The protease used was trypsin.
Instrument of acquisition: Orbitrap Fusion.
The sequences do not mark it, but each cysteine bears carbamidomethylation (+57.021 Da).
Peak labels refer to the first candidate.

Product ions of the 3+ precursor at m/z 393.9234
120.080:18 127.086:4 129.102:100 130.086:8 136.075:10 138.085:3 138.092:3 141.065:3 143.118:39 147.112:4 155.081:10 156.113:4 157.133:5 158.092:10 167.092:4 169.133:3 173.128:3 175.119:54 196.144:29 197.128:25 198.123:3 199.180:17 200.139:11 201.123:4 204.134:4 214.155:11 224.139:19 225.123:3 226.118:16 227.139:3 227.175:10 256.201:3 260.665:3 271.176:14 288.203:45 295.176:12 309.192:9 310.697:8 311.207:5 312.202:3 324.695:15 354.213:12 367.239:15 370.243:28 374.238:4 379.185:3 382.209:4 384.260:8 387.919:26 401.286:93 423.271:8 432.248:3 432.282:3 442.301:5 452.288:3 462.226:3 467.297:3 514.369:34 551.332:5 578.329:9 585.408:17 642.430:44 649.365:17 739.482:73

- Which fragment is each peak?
  int(PG-CO) 127.086, int(PG) 155.081, y1-NH3+ 158.092, y1+ 175.119, int(II-CO) 199.180, int(AK) 200.139, a2+ 214.155, b2-H2O+ 224.139, b2-NH3+ 225.123, int(PGA) 226.118, int(II) 227.175, b5-H2O++ 260.665, y2-NH3+ 271.176, y2+ 288.203, b3-H2O+ 295.176, b7-H2O++ 324.695, int(AKPG) 354.213, y7++ 370.243, y3-NH3+ 384.260, parent-H2O+++ 387.919, y3+ 401.286, b4-H2O+ 423.271, int(PGAII) 452.288, y4+ 514.369, b6-NH3+ 578.329, y5+ 585.408, y6+ 642.430, b7-NH3+ 649.365, y7+ 739.482

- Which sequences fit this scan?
  QLAKPGAIIIR
ID confidence: confident
Lower-ranked matches: none close